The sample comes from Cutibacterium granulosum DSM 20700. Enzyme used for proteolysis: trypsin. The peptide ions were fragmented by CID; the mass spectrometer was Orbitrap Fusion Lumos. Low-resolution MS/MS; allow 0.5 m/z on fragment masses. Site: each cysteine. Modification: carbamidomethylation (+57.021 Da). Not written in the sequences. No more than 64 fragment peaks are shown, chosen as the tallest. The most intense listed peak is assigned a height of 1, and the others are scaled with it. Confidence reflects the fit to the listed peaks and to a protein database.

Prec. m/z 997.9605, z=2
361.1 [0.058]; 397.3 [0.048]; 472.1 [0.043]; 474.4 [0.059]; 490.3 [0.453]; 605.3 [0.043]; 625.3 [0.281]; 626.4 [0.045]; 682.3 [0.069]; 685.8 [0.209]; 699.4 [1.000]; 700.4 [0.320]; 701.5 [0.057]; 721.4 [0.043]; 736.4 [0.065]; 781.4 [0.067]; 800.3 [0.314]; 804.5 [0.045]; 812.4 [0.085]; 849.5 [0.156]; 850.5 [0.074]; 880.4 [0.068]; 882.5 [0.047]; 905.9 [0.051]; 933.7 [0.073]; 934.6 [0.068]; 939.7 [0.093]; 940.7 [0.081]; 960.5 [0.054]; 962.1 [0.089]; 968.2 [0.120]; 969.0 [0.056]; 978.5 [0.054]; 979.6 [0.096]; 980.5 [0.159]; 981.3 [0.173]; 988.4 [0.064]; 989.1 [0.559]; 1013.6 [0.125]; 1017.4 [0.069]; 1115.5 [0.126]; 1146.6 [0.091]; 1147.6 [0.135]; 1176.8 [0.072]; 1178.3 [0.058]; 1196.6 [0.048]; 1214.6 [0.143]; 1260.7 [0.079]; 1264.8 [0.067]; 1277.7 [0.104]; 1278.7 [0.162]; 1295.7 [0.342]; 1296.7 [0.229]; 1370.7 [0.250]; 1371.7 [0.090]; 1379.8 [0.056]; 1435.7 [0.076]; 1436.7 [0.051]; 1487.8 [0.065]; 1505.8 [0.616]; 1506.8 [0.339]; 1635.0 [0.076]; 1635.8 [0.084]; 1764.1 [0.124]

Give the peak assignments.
{"361.1": "y3", "490.3": "y4", "605.3": "y5", "736.4": "y6", "849.5": "y7", "978.5": "y8", "1115.5": "y9", "1214.6": "y10", "1370.7": "y11", "685.8": "y11++", "800.3": "y13++", "397.3": "b4", "625.3": "b6", "781.4": "b7", "880.4": "b8", "1017.4": "b9", "1146.6": "b10", "1505.8": "b13", "882.5": "b15++", "960.5": "y8-H2O", "1196.6": "y10-H2O", "1487.8": "b13-H2O", "989.1": "parent-H2O++", "626.4": "b6 isotope", "850.5": "y7 isotope", "1371.7": "y11 isotope", "1506.8": "b13 isotope"}

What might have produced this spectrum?
HGSDIDRVHEIMDEEGR
Confidence in the match: 0.90

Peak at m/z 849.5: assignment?
m/z 849.5 is due to y7, that is, the last 7 residues (IMDEEGR), charge 1+.

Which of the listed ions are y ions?
y3, y4, y5, y6, y7, y8, y9, y10, y11 and y13.

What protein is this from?
Pyruvate kinase (L860_01990, A0A9X5LWA9), residues 181 to 197 (not unique: other genes encoding it, 1).